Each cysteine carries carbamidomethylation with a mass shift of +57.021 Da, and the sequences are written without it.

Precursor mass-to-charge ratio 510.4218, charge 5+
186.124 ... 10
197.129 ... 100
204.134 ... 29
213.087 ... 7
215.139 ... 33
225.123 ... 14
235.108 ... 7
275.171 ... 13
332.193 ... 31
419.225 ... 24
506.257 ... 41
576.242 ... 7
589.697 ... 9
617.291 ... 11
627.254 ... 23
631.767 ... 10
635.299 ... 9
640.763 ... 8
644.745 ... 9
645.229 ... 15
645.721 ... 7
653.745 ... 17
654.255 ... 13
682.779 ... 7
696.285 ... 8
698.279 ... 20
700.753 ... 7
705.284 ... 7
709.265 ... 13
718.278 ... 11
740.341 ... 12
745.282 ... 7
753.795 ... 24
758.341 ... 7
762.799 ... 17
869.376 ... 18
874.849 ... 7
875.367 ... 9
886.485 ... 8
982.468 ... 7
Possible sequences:
1. EIETYHNLLEGGQEDFESSGAGK and a calcium ion in place of two protons (+37.947 Da), position not fixed by the fragments: 40%
Measured neutral mass: 2547.073 Da
Annotation:
506.26  y6
215.14  a2
332.19  y4
204.13  y2
419.23  y5
869.38  b7-H2O
653.75  y13++
645.23  y13-NH3++
225.12  b2-H2O
275.17  y3
709.27  y14-H2O++
617.29  y7-H2O
186.12  y2-H2O
635.30  y7
644.75  y13-H2O++
982.47  b8-H2O
874.85  b15-H2O++

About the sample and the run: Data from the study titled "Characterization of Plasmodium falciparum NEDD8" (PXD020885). The sample originates from Saccharomyces cerevisiae. The sample: strain: BY4741; material: anti-HA immunoprecipitate of cell lysate; genotype: rub1 deletion expressing HA-tagged yeast Rub1; treatment: anti-HA immunoprecipitation; medium: YPD; extract: in-gel tryptic digest. Peptides were produced with trypsin as the protease. The spectra come from Q Exactive HF, and fragmentation was by HCD.